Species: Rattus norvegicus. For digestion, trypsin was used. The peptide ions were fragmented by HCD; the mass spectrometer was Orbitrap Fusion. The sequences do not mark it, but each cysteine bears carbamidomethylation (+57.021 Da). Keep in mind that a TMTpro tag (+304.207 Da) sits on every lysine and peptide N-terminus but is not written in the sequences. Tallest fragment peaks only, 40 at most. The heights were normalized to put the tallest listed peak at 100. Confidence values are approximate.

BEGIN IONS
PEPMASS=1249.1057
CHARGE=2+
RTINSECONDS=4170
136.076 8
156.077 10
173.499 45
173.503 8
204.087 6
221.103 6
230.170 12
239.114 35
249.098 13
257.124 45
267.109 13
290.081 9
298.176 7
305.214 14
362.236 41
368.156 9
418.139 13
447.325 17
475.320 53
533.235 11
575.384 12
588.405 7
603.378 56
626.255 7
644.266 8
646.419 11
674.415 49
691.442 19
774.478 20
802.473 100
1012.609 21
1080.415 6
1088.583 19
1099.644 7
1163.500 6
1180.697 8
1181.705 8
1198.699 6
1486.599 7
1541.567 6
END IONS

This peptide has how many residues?
It has 19 residues.

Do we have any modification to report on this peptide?
None to report.

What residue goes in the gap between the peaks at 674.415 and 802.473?
Observed difference: 128.058. Matching residue: glutamine (Q). Residue mass: 128.059.

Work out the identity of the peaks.
257.124,y(2)
533.235,y(4)
362.236,b(1)
475.320,b(2)
603.378,b(3)
674.415,b(4)
802.473,b(5)
1012.609,b(7)
1099.644,b(8)
239.114,y(2)-H2O
368.156,y(3)-H2O
644.266,y(5)-H2O
1180.697,b(9)-H2O
447.325,a(2)
575.384,a(3)
646.419,a(4)
774.478,a(5)
249.098,internal EH-H2O
267.109,internal EH
290.081,internal CE
298.176,internal PIS
418.139,internal CEQ
136.076,imm. Y
305.214,intact tag
1181.705,b(9)-H2O 13C

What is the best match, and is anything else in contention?
1. GIQAQPISVGYCEQEFEHT (confident)

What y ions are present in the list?
y2 and y4.

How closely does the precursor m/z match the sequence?
Calc. m/z 1249.1031, error +2.1 ppm.

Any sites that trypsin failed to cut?
No missed cleavages.

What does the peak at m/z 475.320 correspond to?
Ion b(2) is the peak at m/z 475.320: the first 2 residues (GI), charge 1+.